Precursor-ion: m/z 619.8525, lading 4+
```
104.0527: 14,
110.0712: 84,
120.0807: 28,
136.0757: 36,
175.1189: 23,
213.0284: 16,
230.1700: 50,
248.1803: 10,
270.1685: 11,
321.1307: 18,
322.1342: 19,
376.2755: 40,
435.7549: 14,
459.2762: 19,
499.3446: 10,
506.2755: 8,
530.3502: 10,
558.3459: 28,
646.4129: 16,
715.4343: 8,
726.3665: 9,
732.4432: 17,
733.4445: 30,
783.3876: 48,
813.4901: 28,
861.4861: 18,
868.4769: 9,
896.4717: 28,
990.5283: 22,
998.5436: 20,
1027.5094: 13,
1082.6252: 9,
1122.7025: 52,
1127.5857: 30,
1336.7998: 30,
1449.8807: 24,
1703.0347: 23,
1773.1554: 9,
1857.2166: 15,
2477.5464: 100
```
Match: [TMT6plex]-GFYEGIMLVDGFK[TMT6plex]GQK[TMT6plex] (prob. 90%)
Modified residues: a TMT 6/10/11-plex tag on the N-terminus, a TMT 6/10/11-plex tag on K13 and a TMT 6/10/11-plex tag on K16
Chemical formula: C107[13C]12H185N22[15N]3O29S
Mass error: +0.2 ppm
Explained intensity: 38%
Bonds covered: 7 of 15
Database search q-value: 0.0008
Neutral mass: 2475.381 Da
Order not fixed by the main ion series: G1-E4, V9-D10, G11-Q15
Fragment annotation:
- y1 +K[TMT6plex], 376.2755
- y6, 1122.7025
- y8 +VD, 1336.7998
- y9 +L, 1449.8807
- b4, 726.3665
- b5 +G, 783.3876
- b6 +I, 896.4717
- b7 +M, 1027.5094
- a6, 868.4769
- immonium M, 104.0527
- immonium F, 120.0807
- immonium Y, 136.0757
- whole tag, 230.1700

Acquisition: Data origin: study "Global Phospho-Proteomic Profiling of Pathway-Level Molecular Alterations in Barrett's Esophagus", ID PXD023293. The analysed material came from Homo sapiens. Experimental condition: material: esophageal biopsy; multiplexed: Barrett's esophagus, paired adjacent normal and non-Barrett's control biopsies. The sample was digested using trypsin. These spectra were measured on Q Exactive HF-X. These are deconvoluted peaks, so an ion of higher charge, the precursor included, can appear at its 1+ m/z.